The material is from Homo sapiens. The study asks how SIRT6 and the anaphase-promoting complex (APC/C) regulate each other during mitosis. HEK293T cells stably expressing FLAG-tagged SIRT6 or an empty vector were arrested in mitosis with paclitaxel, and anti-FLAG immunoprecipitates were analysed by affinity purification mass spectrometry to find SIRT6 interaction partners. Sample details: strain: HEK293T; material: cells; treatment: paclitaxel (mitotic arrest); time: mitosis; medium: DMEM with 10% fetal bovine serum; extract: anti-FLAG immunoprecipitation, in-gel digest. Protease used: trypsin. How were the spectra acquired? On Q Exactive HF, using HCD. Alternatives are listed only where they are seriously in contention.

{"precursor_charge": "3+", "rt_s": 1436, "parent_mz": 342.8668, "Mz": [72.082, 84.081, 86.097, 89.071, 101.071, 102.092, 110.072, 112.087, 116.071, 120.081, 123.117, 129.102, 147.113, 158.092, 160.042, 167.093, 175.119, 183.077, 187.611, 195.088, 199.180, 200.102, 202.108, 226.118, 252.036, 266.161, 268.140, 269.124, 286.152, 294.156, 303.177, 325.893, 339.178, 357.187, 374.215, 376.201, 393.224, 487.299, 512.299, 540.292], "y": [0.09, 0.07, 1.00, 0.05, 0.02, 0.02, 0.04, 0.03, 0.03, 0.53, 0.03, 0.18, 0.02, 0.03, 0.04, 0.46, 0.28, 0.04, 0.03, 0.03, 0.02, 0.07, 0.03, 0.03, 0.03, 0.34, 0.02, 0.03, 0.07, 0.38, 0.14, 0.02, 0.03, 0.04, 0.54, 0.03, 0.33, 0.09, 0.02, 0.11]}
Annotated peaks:
175.119	y1+
303.177	y2+
374.215	y3+
187.611	y3++
487.299	y4+
195.088	b1+
294.156	b2+
393.224	b3+
540.292	b4+
158.092	y1-NH3+
286.152	y2-NH3+
357.187	y3-NH3+
167.093	a1+
266.161	a2+
512.299	a4+
200.102	internal-AQ
72.082	Imm-V
86.097	Imm-L/I
101.071	Imm-Q
110.072	Imm-H
112.087	Imm-R-NH3
120.081	Imm-F
What it could be:
1. (cam)-HVVFIAQR (about even)
2. H(cam)VVFIAQR (about even)
Source protein: Small ribosomal subunit protein eS7 (RPS7, P62081)
Precursor neutral mass: 1025.579 Da